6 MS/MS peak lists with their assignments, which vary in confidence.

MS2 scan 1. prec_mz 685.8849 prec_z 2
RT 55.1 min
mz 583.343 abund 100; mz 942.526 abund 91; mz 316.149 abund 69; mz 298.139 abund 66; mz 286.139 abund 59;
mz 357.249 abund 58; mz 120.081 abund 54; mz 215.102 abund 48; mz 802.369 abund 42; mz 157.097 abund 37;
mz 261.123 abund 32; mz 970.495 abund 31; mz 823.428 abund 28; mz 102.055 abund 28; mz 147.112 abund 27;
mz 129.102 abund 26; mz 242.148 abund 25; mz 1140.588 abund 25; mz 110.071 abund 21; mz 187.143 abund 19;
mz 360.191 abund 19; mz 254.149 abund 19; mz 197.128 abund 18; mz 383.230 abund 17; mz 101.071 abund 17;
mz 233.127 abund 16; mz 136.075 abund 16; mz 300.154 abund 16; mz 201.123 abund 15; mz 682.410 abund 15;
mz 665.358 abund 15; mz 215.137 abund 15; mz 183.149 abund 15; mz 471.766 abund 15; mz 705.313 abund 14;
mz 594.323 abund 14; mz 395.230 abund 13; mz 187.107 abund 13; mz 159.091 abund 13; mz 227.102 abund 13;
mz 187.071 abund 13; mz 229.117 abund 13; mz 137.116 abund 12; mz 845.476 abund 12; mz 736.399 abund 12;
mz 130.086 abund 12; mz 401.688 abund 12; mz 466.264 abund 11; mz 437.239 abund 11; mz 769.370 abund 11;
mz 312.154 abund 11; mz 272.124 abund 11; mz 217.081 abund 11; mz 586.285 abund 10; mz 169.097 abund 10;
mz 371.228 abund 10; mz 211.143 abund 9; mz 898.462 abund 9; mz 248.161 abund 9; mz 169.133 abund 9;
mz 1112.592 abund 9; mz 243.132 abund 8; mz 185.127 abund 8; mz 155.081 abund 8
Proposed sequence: VDTLPYVPEPIK
Estimated confidence: confident
Theoretical neutral mass: 1369.7493 Da; Cleavages seen: 8 of 11; Source protein: Protein ELYS (AHCTF1, Q8WYP5); Organism: Homo sapiens; Measured neutral mass: 1369.755 Da; Order not fixed by the main ion series: V1-D2, P8-E9, P10-I11
Peak assignments:
mz 583.343 abund 100 = y5; mz 942.526 abund 91 = y8; mz 316.149 abund 69 = b3; mz 298.139 abund 66 = b3-H2O; mz 286.139 abund 59 = n/a;
mz 357.249 abund 58 = y3; mz 120.081 abund 54 = n/a; mz 215.102 abund 48 = b2; mz 802.369 abund 42 = n/a; mz 157.097 abund 37 = n/a;
mz 261.123 abund 32 = n/a; mz 970.495 abund 31 = n/a; mz 823.428 abund 28 = n/a; mz 102.055 abund 28 = immonium E; mz 147.112 abund 27 = y1;
mz 129.102 abund 26 = y1-H2O; mz 242.148 abund 25 = n/a; mz 1140.588 abund 25 = n/a; mz 110.071 abund 21 = n/a; mz 187.143 abund 19 = n/a;
mz 360.191 abund 19 = int(PYV); mz 254.149 abund 19 = n/a; mz 197.128 abund 18 = n/a; mz 383.230 abund 17 = n/a; mz 101.071 abund 17 = n/a;
mz 233.127 abund 16 = n/a; mz 136.075 abund 16 = immonium Y; mz 300.154 abund 16 = n/a; mz 201.123 abund 15 = n/a; mz 682.410 abund 15 = y6;
mz 665.358 abund 15 = n/a; mz 215.137 abund 15 = n/a; mz 183.149 abund 15 = n/a; mz 471.766 abund 15 = y8 2+; mz 705.313 abund 14 = n/a;
mz 594.323 abund 14 = n/a; mz 395.230 abund 13 = n/a; mz 187.107 abund 13 = a2; mz 159.091 abund 13 = n/a; mz 227.102 abund 13 = n/a;
mz 187.071 abund 13 = n/a; mz 229.117 abund 13 = n/a; mz 137.116 abund 12 = n/a; mz 845.476 abund 12 = y7; mz 736.399 abund 12 = n/a;
mz 130.086 abund 12 = y1-NH3; mz 401.688 abund 12 = n/a; mz 466.264 abund 11 = n/a; mz 437.239 abund 11 = int(PEPI); mz 769.370 abund 11 = n/a;
mz 312.154 abund 11 = n/a; mz 272.124 abund 11 = n/a; mz 217.081 abund 11 = n/a; mz 586.285 abund 10 = int(PYVPE); mz 169.097 abund 10 = n/a;
mz 371.228 abund 10 = n/a; mz 211.143 abund 9 = n/a; mz 898.462 abund 9 = n/a; mz 248.161 abund 9 = n/a; mz 169.133 abund 9 = n/a;
mz 1112.592 abund 9 = n/a; mz 243.132 abund 8 = n/a; mz 185.127 abund 8 = n/a; mz 155.081 abund 8 = n/a

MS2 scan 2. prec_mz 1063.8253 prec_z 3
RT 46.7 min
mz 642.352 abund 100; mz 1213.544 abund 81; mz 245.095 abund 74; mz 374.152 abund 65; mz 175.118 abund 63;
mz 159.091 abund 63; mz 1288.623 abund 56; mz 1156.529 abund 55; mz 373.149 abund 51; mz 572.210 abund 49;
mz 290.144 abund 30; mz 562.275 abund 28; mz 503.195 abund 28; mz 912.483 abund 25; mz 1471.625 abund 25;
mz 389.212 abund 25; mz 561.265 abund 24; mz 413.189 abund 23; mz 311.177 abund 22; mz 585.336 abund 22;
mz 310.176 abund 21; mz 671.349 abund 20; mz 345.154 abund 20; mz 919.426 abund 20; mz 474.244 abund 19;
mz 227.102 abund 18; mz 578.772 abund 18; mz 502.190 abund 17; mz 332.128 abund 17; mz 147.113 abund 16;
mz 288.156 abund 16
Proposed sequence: TSVVFHQLGTAM(+15.99)PM(+15.99)SVEEGPEC(+57.02)QGPVVDR
Estimated confidence: fairly confident
Theoretical neutral mass: 3188.4577 Da; Cleavages seen: 12 of 28; Source protein: DNA-directed RNA polymerase I subunit RPA12 (POLR1H, Q9P1U0); Organism: Homo sapiens; Measured neutral mass: 3188.454 Da; Order not fixed by the main ion series: T1-V3, V4-H6, Q7-L8, G9-M12, P13-V16, P20-Q23, P25-V26
Peak assignments:
mz 642.352 abund 100 = y6; mz 1213.544 abund 81 = y11; mz 245.095 abund 74 = int(M(+15.99)P); mz 374.152 abund 65 = n/a; mz 175.118 abund 63 = y1;
mz 159.091 abund 63 = n/a; mz 1288.623 abund 56 = b12; mz 1156.529 abund 55 = y10; mz 373.149 abund 51 = n/a; mz 572.210 abund 49 = int(PEC(+57.02)QG);
mz 290.144 abund 30 = y2; mz 562.275 abund 28 = n/a; mz 503.195 abund 28 = n/a; mz 912.483 abund 25 = b8; mz 1471.625 abund 25 = y13;
mz 389.212 abund 25 = y3; mz 561.265 abund 24 = n/a; mz 413.189 abund 23 = int(FHQ); mz 311.177 abund 22 = n/a; mz 585.336 abund 22 = y5;
mz 310.176 abund 21 = n/a; mz 671.349 abund 20 = b6; mz 345.154 abund 20 = n/a; mz 919.426 abund 20 = n/a; mz 474.244 abund 19 = n/a;
mz 227.102 abund 18 = int(PE); mz 578.772 abund 18 = y10 2+; mz 502.190 abund 17 = n/a; mz 332.128 abund 17 = int(PM(+15.99)S); mz 147.113 abund 16 = n/a;
mz 288.156 abund 16 = b3

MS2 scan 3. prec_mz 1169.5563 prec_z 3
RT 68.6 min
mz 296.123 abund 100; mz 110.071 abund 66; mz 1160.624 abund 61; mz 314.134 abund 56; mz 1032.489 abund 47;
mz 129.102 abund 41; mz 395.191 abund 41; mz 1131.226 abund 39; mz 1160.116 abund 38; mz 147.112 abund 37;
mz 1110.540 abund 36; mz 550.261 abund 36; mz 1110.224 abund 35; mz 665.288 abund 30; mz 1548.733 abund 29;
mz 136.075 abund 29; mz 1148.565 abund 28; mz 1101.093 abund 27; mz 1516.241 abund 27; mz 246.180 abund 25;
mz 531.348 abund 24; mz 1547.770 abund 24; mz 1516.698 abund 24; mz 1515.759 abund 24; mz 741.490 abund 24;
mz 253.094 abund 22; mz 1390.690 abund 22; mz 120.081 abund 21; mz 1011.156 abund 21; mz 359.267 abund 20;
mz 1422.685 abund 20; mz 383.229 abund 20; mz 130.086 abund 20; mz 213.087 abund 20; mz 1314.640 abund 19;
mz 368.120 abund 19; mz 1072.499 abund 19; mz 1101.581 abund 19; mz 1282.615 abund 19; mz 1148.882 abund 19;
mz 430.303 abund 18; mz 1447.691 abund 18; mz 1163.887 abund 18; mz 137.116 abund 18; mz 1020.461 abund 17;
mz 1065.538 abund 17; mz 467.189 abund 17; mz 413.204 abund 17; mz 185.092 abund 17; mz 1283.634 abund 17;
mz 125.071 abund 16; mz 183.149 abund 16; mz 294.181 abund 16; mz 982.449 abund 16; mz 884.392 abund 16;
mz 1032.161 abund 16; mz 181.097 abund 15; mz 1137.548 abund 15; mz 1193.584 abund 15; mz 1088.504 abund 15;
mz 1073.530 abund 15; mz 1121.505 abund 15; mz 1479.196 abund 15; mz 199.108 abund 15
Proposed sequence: DPTVHDDVLELEMDELNRHEC(+57.02)M(+15.99)APLTALVK
Estimated confidence: leaning
Other possibilities: DPTVHDDVLELEM(+15.99)DELNRHEC(+57.02)MAPLTALVK [doubtful]
These differ only in where the modification sits.
Source protein: DNA-dependent protein kinase catalytic subunit (PRKDC, P78527); Organism: Homo sapiens; Measured neutral mass: 3505.647 Da
Peak assignments under the best match:
mz 296.123 abund 100 = b3-H2O; mz 110.071 abund 66 = immonium H; mz 1160.624 abund 61 = n/a; mz 314.134 abund 56 = b3; mz 1032.489 abund 47 = n/a;
mz 129.102 abund 41 = y1-H2O; mz 395.191 abund 41 = b4-H2O; mz 1131.226 abund 39 = n/a; mz 1160.116 abund 38 = n/a; mz 147.112 abund 37 = y1;
mz 1110.540 abund 36 = n/a; mz 550.261 abund 36 = b5; mz 1110.224 abund 35 = n/a; mz 665.288 abund 30 = b6; mz 1548.733 abund 29 = n/a;
mz 136.075 abund 29 = n/a; mz 1148.565 abund 28 = n/a; mz 1101.093 abund 27 = n/a; mz 1516.241 abund 27 = n/a; mz 246.180 abund 25 = y2;
mz 531.348 abund 24 = y5; mz 1547.770 abund 24 = n/a; mz 1516.698 abund 24 = n/a; mz 1515.759 abund 24 = n/a; mz 741.490 abund 24 = y7;
mz 253.094 abund 22 = int(HD); mz 1390.690 abund 22 = n/a; mz 120.081 abund 21 = n/a; mz 1011.156 abund 21 = n/a; mz 359.267 abund 20 = y3;
mz 1422.685 abund 20 = n/a; mz 383.229 abund 20 = int(APLT); mz 130.086 abund 20 = y1-NH3; mz 213.087 abund 20 = b2; mz 1314.640 abund 19 = y22 2+;
mz 368.120 abund 19 = int(HDD); mz 1072.499 abund 19 = y18 2+; mz 1101.581 abund 19 = y10-H2O; mz 1282.615 abund 19 = n/a; mz 1148.882 abund 19 = n/a;
mz 430.303 abund 18 = y4; mz 1447.691 abund 18 = n/a; mz 1163.887 abund 18 = p-NH3 3+; mz 137.116 abund 18 = n/a; mz 1020.461 abund 17 = n/a;
mz 1065.538 abund 17 = n/a; mz 467.189 abund 17 = int(VHDD); mz 413.204 abund 17 = b4; mz 185.092 abund 17 = a2; mz 1283.634 abund 17 = n/a;
mz 125.071 abund 16 = n/a; mz 183.149 abund 16 = n/a; mz 294.181 abund 16 = n/a; mz 982.449 abund 16 = n/a; mz 884.392 abund 16 = n/a;
mz 1032.161 abund 16 = n/a; mz 181.097 abund 15 = int(PT-H2O); mz 1137.548 abund 15 = n/a; mz 1193.584 abund 15 = y20 2+; mz 1088.504 abund 15 = n/a;
mz 1073.530 abund 15 = n/a; mz 1121.505 abund 15 = b10; mz 1479.196 abund 15 = y25 2+; mz 199.108 abund 15 = int(PT)

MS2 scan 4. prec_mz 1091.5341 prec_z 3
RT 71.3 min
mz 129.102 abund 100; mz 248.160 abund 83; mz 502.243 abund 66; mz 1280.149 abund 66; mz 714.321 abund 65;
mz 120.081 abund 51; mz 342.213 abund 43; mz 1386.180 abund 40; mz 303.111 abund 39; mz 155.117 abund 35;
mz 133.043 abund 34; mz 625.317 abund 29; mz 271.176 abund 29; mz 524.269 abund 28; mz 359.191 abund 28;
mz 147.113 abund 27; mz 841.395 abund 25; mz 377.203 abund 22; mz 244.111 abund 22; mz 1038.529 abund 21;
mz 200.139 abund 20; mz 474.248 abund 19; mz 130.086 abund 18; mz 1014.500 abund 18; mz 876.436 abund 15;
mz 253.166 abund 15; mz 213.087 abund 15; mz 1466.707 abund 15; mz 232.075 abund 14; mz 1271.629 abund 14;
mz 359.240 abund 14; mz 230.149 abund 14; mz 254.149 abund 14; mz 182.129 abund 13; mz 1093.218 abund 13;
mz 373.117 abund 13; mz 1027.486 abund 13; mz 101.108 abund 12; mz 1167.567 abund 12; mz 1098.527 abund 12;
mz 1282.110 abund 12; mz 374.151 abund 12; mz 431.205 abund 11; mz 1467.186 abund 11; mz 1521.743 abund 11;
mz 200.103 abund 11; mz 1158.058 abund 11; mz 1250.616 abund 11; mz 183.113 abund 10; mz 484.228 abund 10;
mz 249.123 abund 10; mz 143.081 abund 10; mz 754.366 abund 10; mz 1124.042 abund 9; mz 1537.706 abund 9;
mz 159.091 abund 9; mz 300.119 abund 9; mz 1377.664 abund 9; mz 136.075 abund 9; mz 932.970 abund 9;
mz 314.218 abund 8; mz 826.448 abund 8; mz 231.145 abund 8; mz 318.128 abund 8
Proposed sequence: KAAAC(+57.02)PDPSLSVWRPDIYFASVSETFETK
Estimated confidence: confident
Theoretical neutral mass: 3271.5860 Da; Cleavages seen: 17 of 28; Source protein: DNA-directed RNA polymerase I subunit RPA1 (POLR1A, O95602); Organism: Homo sapiens; Measured neutral mass: 3271.580 Da; Order not fixed by the main ion series: K1-A2, P6-D7, P8-S11, V12-D16, F19-A20, S21-V22
Peak assignments:
mz 129.102 abund 100 = y1-H2O; mz 248.160 abund 83 = y2; mz 502.243 abund 66 = b5; mz 1280.149 abund 66 = y22 2+; mz 714.321 abund 65 = b7;
mz 120.081 abund 51 = immonium F; mz 342.213 abund 43 = b4; mz 1386.180 abund 40 = y24 2+; mz 303.111 abund 39 = int(AAC(+57.02)); mz 155.117 abund 35 = n/a;
mz 133.043 abund 34 = immonium C(cam); mz 625.317 abund 29 = y5; mz 271.176 abund 29 = b3; mz 524.269 abund 28 = y4; mz 359.191 abund 28 = y3-H2O;
mz 147.113 abund 27 = y1; mz 841.395 abund 25 = y7; mz 377.203 abund 22 = y3; mz 244.111 abund 22 = n/a; mz 1038.529 abund 21 = n/a;
mz 200.139 abund 20 = b2; mz 474.248 abund 19 = a5; mz 130.086 abund 18 = y1-NH3; mz 1014.500 abund 18 = b18 2+; mz 876.436 abund 15 = b16 2+;
mz 253.166 abund 15 = b3-H2O; mz 213.087 abund 15 = int(PD); mz 1466.707 abund 15 = n/a; mz 232.075 abund 14 = int(AC(+57.02)); mz 1271.629 abund 14 = y22-NH3 2+;
mz 359.240 abund 14 = n/a; mz 230.149 abund 14 = y2-H2O; mz 254.149 abund 14 = b3-NH3; mz 182.129 abund 13 = b2-H2O; mz 1093.218 abund 13 = n/a;
mz 373.117 abund 13 = int(C(+57.02)PD); mz 1027.486 abund 13 = y9; mz 101.108 abund 12 = a1; mz 1167.567 abund 12 = n/a; mz 1098.527 abund 12 = b11;
mz 1282.110 abund 12 = n/a; mz 374.151 abund 12 = int(AAAC(+57.02)); mz 431.205 abund 11 = n/a; mz 1467.186 abund 11 = n/a; mz 1521.743 abund 11 = y13;
mz 200.103 abund 11 = n/a; mz 1158.058 abund 11 = b21-H2O 2+; mz 1250.616 abund 11 = n/a; mz 183.113 abund 10 = b2-NH3; mz 484.228 abund 10 = b5-H2O;
mz 249.123 abund 10 = int(TF); mz 143.081 abund 10 = int(AA); mz 754.366 abund 10 = y6; mz 1124.042 abund 9 = n/a; mz 1537.706 abund 9 = n/a;
mz 159.091 abund 9 = immonium W; mz 300.119 abund 9 = int(DPS); mz 1377.664 abund 9 = y24-NH3 2+; mz 136.075 abund 9 = immonium Y; mz 932.970 abund 9 = b17 2+;
mz 314.218 abund 8 = a4; mz 826.448 abund 8 = n/a; mz 231.145 abund 8 = n/a; mz 318.128 abund 8 = int(SET)

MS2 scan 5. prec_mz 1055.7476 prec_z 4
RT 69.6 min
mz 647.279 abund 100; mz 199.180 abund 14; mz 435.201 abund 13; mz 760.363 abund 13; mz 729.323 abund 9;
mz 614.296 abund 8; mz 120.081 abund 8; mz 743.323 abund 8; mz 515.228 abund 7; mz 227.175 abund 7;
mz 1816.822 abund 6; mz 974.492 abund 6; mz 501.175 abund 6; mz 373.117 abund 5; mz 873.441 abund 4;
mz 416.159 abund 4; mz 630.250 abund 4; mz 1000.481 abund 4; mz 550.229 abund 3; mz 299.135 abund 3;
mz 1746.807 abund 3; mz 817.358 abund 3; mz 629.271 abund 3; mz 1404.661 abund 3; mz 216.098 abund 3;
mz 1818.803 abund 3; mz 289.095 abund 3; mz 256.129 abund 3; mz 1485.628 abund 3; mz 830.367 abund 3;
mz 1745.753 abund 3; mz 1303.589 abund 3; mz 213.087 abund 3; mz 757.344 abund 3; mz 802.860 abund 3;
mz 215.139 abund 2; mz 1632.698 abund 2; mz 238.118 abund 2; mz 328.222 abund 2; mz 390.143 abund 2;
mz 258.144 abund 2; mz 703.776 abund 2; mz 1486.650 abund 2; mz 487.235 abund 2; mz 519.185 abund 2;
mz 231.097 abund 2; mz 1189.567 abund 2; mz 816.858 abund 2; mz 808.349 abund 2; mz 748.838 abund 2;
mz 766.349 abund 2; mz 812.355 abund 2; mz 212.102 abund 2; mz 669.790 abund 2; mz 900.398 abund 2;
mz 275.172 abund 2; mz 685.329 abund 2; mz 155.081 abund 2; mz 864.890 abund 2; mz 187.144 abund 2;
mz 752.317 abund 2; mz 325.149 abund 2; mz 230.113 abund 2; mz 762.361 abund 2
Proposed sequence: LITEENEEEHNFFLAPGTC(+57.02)VVDTGITNSQTLIPDC(+57.02)QK
Estimated confidence: fairly confident
Theoretical neutral mass: 4218.9726 Da; Cleavages seen: 15 of 36; Source protein: Nibrin (NBN, O60934); Organism: Homo sapiens; Measured neutral mass: 4218.961 Da; Order not fixed by the main ion series: E4-N11, L14-A15, P16-I25, T26-N27, S28-Q29, Q36-K37
Peak assignments:
mz 647.279 abund 100 = y5; mz 199.180 abund 14 = a2; mz 435.201 abund 13 = y3; mz 760.363 abund 13 = y6; mz 729.323 abund 9 = n/a;
mz 614.296 abund 8 = int(PGTC(+57.02)VV); mz 120.081 abund 8 = immonium F; mz 743.323 abund 8 = b12 2+; mz 515.228 abund 7 = int(PGTC(+57.02)V); mz 227.175 abund 7 = b2;
mz 1816.822 abund 6 = b15; mz 974.492 abund 6 = y8; mz 501.175 abund 6 = int(PDC(+57.02)Q); mz 373.117 abund 5 = int(PDC(+57.02)); mz 873.441 abund 4 = y7;
mz 416.159 abund 4 = int(PGTC(+57.02)); mz 630.250 abund 4 = y5-NH3; mz 1000.481 abund 4 = n/a; mz 550.229 abund 3 = y4; mz 299.135 abund 3 = n/a;
mz 1746.807 abund 3 = n/a; mz 817.358 abund 3 = b13 2+ isotope; mz 629.271 abund 3 = y5-H2O; mz 1404.661 abund 3 = y12; mz 216.098 abund 3 = int(TN);
mz 1818.803 abund 3 = n/a; mz 289.095 abund 3 = int(C(+57.02)Q); mz 256.129 abund 3 = int(PGT); mz 1485.628 abund 3 = b12; mz 830.367 abund 3 = n/a;
mz 1745.753 abund 3 = n/a; mz 1303.589 abund 3 = n/a; mz 213.087 abund 3 = int(PD); mz 757.344 abund 3 = n/a; mz 802.860 abund 3 = n/a;
mz 215.139 abund 2 = int(IT); mz 1632.698 abund 2 = b13; mz 238.118 abund 2 = int(PGT-H2O); mz 328.222 abund 2 = b3; mz 390.143 abund 2 = n/a;
mz 258.144 abund 2 = y2-NH3; mz 703.776 abund 2 = n/a; mz 1486.650 abund 2 = n/a; mz 487.235 abund 2 = n/a; mz 519.185 abund 2 = n/a;
mz 231.097 abund 2 = int(TE); mz 1189.567 abund 2 = y10; mz 816.858 abund 2 = b13 2+; mz 808.349 abund 2 = b13-NH3 2+; mz 748.838 abund 2 = n/a;
mz 766.349 abund 2 = n/a; mz 812.355 abund 2 = b7-NH3; mz 212.102 abund 2 = int(QT-H2O); mz 669.790 abund 2 = b11 2+; mz 900.398 abund 2 = b15-NH3 2+;
mz 275.172 abund 2 = y2; mz 685.329 abund 2 = n/a; mz 155.081 abund 2 = int(PG); mz 864.890 abund 2 = b14-NH3 2+; mz 187.144 abund 2 = int(IT-CO);
mz 752.317 abund 2 = n/a; mz 325.149 abund 2 = n/a; mz 230.113 abund 2 = int(QT); mz 762.361 abund 2 = n/a

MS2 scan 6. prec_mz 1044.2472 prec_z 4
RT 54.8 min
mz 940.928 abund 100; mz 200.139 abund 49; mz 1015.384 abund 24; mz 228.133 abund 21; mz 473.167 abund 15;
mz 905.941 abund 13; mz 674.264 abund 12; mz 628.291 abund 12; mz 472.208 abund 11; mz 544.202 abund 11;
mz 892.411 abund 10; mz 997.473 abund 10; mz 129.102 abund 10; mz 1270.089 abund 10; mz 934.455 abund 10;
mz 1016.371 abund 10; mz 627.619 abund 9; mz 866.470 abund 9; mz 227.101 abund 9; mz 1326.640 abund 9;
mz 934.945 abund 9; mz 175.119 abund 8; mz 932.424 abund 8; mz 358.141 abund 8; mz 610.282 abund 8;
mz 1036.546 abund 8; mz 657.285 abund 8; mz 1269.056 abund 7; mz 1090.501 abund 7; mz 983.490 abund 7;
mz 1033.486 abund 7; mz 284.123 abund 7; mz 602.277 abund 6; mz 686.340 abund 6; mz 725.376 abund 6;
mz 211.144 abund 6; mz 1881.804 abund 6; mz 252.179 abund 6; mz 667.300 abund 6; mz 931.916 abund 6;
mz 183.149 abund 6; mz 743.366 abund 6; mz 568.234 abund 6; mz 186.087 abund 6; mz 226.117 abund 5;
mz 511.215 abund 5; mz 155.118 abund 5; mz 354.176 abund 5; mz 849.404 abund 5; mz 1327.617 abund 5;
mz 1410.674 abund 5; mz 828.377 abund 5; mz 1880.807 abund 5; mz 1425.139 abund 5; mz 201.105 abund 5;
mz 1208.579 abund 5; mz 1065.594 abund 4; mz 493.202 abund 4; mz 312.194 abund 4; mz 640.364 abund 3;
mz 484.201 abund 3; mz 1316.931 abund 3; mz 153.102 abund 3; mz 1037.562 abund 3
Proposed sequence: NISGETPEGIKAEPLTPMEDALPPSLSGQAKPEDSDC(+57.02)HR
Estimated confidence: fairly confident
Theoretical neutral mass: 4172.9631 Da; Cleavages seen: 13 of 38; Source protein: HMG box transcription factor BBX (BBX, Q8WY36); Organism: Homo sapiens; Measured neutral mass: 4172.960 Da; Order not fixed by the main ion series: N1-I2, S3-T6, P7-E8, G9-E13, P14-T16, P17-E19, D20-A21, P24-K31, P32-D34, S35-D36, C37-H38
Peak assignments:
mz 940.928 abund 100 = y17 2+; mz 200.139 abund 49 = a2; mz 1015.384 abund 24 = y8; mz 228.133 abund 21 = b2; mz 473.167 abund 15 = int(PMED);
mz 905.941 abund 13 = n/a; mz 674.264 abund 12 = y5; mz 628.291 abund 12 = n/a; mz 472.208 abund 11 = y3; mz 544.202 abund 11 = int(PMEDA);
mz 892.411 abund 10 = y16 2+; mz 997.473 abund 10 = y18 2+; mz 129.102 abund 10 = n/a; mz 1270.089 abund 10 = n/a; mz 934.455 abund 10 = n/a;
mz 1016.371 abund 10 = n/a; mz 627.619 abund 9 = y17 3+; mz 866.470 abund 9 = n/a; mz 227.101 abund 9 = int(PE); mz 1326.640 abund 9 = b13;
mz 934.945 abund 9 = n/a; mz 175.119 abund 8 = y1; mz 932.424 abund 8 = y17-NH3 2+; mz 358.141 abund 8 = int(PME); mz 610.282 abund 8 = n/a;
mz 1036.546 abund 8 = n/a; mz 657.285 abund 8 = int(PMEDAL); mz 1269.056 abund 7 = y23 2+; mz 1090.501 abund 7 = y20 2+; mz 983.490 abund 7 = n/a;
mz 1033.486 abund 7 = n/a; mz 284.123 abund 7 = int(PEG); mz 602.277 abund 6 = b6; mz 686.340 abund 6 = n/a; mz 725.376 abund 6 = n/a;
mz 211.144 abund 6 = int(PL); mz 1881.804 abund 6 = n/a; mz 252.179 abund 6 = n/a; mz 667.300 abund 6 = n/a; mz 931.916 abund 6 = y17-H2O 2+;
mz 183.149 abund 6 = int(PL-CO); mz 743.366 abund 6 = n/a; mz 568.234 abund 6 = n/a; mz 186.087 abund 6 = int(GQ); mz 226.117 abund 5 = n/a;
mz 511.215 abund 5 = n/a; mz 155.118 abund 5 = n/a; mz 354.176 abund 5 = b4-H2O; mz 849.404 abund 5 = n/a; mz 1327.617 abund 5 = n/a;
mz 1410.674 abund 5 = n/a; mz 828.377 abund 5 = b8; mz 1880.807 abund 5 = n/a; mz 1425.139 abund 5 = n/a; mz 201.105 abund 5 = n/a;
mz 1208.579 abund 5 = n/a; mz 1065.594 abund 4 = n/a; mz 493.202 abund 4 = n/a; mz 312.194 abund 4 = n/a; mz 640.364 abund 3 = n/a;
mz 484.201 abund 3 = b5-NH3; mz 1316.931 abund 3 = n/a; mz 153.102 abund 3 = n/a; mz 1037.562 abund 3 = n/a

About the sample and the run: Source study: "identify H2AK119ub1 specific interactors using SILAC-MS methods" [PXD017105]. Organism of origin: Homo sapiens. SILAC-labelled 293T nuclear extract; pull-down with biotinylated H2A or H2AK119ub1 mononucleosomes on streptavidin beads; light and heavy eluates combined, in-gel digested; nano-LC-MS/MS on Easy nLC 1000 with Q Exactive. Sample details: strain: HEK293T; material: nuclear extract pull-down; extract: mononucleosome pull-down, in-gel digest; bait: H2AK119ub1 mononucleosome and unmodified H2A mononucleosome mixed. The peptides result from digestion with trypsin. Instrument: Q Exactive, HCD.